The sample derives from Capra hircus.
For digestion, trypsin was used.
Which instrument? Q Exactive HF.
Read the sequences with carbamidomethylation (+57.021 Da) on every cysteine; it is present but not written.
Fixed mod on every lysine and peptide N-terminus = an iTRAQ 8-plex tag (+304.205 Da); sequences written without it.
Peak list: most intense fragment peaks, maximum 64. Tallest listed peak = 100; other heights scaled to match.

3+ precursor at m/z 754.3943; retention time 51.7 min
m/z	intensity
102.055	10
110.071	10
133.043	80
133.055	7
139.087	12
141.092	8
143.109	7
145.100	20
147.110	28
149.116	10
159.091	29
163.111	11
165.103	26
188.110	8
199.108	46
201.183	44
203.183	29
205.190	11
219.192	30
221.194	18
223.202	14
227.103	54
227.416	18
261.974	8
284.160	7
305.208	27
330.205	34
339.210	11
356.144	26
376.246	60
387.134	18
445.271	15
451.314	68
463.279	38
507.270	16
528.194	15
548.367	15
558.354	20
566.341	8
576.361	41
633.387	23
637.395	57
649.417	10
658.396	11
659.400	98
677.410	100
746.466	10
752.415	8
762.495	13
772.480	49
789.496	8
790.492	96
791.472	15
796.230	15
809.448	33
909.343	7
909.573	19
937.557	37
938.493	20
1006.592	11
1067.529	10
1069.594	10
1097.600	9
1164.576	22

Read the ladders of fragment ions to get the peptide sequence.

Precursor record: m/z 754.3943 | charge 3+ | neutral mass 2260.161 Da.

y series read C-terminus first; origin at water plus a proton (19.018):
y1 451.314: +432.296 = K(+304.21)
y2 637.395: +186.081 = W
y3 752.415: +115.020 = D
y4 809.448: +57.033 = G
y5 938.493: +129.045 = E
y6 1067.529: +129.036 = E
y7 1164.576: +97.047 = P
Taking the last y ion from MH+ leaves 1096.59 = a gap, left open

b series, read from the N-terminus, starting from a proton (1.007):
b1 376.246: +375.239 = A with the terminal +304.21
b2 463.279: +87.033 = S
b3 576.361: +113.082 = L/I
b4 677.410: +101.049 = T
b5 790.492: +113.082 = L/I
b6 937.557: +147.065 = F
b7 1097.600: +160.043 = C(+57.02)

The matched peptide reads ASLTLFCPEEGDWK and has a calculated mass of 2260.166 Da. Caveat: nothing in these steps tells L from I.

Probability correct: 99%
Fragment matches: b4 = 677.410; b4-H2O = 659.400; b5 = 790.492; immonium C(cam) = 133.043; y1 = 451.314; b1 = 376.246; y2 = 637.395; internal PE = 227.103; b5-H2O = 772.480; internal PE-CO = 199.108; b3 = 576.361; b2 = 463.279; b6 = 937.557; y4 = 809.448; immonium W = 159.091; cleaved tag = 305.208; internal PEE = 356.144; y7 = 1164.576; y5 = 938.493; b3-H2O = 558.354; internal CPE = 387.134; b2-H2O = 445.271; internal PEEGD = 528.194; a3 = 548.367; a5 = 762.495; y6 = 1067.529; immonium E = 102.055; a7 = 1069.594; a4 = 649.417; b7 = 1097.600; y3 = 752.415